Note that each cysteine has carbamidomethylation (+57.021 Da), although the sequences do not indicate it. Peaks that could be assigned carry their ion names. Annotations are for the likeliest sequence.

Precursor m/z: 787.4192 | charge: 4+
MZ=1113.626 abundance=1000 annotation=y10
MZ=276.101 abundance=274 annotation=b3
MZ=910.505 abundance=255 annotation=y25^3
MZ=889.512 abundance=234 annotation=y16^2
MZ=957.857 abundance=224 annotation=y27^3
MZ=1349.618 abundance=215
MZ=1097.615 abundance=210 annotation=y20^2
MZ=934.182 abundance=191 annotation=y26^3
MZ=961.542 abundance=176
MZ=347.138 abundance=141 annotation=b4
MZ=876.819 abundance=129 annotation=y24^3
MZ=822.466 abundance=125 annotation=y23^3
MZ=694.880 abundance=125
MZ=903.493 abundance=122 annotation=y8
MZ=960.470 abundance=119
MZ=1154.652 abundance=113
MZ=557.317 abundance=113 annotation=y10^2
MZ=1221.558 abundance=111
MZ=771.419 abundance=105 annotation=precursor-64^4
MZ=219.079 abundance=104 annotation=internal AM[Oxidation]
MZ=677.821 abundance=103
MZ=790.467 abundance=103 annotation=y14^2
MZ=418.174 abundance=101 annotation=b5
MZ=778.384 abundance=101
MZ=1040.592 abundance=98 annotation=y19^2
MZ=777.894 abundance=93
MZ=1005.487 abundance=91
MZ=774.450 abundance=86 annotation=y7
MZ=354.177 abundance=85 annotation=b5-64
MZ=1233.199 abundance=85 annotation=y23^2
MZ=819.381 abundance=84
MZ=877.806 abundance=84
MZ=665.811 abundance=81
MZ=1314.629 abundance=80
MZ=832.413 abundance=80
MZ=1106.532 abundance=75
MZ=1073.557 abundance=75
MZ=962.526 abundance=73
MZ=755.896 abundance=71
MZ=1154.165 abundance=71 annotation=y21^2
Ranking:
- GAM[Oxidation]AATYSALNSSKPTPQLKPIESSILAQR (confidence 90%)
Modifications: oxidation on M3 | Chemical formula: C136H228N38O45S | Theoretical neutral mass: 3145.6441 Da | Mass error: +1.1 ppm | Matched intensity: 66% | Organism: Mus musculus | Neutral mass: 3145.648 Da

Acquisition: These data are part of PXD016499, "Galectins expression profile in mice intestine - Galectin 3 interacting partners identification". Sample origin: Mus musculus. Experimental condition: strain: C57BL/6; material: jejunum enterocytes. The peptides come from proteins digested with trypsin. The peptide ions were fragmented by HCD.